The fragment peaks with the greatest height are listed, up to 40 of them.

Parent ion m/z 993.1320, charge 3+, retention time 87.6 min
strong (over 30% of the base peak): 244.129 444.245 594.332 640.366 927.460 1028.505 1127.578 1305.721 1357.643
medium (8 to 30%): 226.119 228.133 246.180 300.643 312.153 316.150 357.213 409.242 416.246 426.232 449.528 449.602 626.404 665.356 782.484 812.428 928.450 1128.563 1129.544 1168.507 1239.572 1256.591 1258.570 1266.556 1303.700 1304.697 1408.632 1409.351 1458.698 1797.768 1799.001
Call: KDSLPVCPVDASGCFTTEVTDFAGQYVK (probable)
Mods: none; Theoretical neutral mass: 2976.3885 Da; Share of listed intensity explained: 66%; Protein match: Isoleucine--tRNA ligase, cytoplasmic (IARS1, P41252); Protein's organism: Homo sapiens; Observed mass: 2976.374 Da; Order taken from the database: K1-D2, S3-L4, P5-V6, C7-F15, T17-E18, G24-Q25, V27-K28
Peak identities: 226.119 is b2-H2O | 244.129 is b2 | 246.180 is y2 | 312.153 is int PVD | 316.150 is int DSL | 409.242 is y3 | 416.246 is a4 | 426.232 is b4-H2O | 444.245 is b4 | 594.332 is y5 | 640.366 is b6 | 665.356 is y6 | 812.428 is y7 | 927.460 is y8 | 1028.505 is y9 | 1127.578 is y10 | 1239.572 is y11-NH3 | 1258.570 is y24-H2O²⁺ | 1357.643 is y12 | 1458.698 is y13

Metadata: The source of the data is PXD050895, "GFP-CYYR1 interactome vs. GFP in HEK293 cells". Sample species: Homo sapiens. Recorded for this sample: strain: HEK293; material: cell lysate; extract: GFP-Trap affinity pull-down. Digestion enzyme: trypsin. Instrument: Q Exactive HF-X; fragmentation: HCD.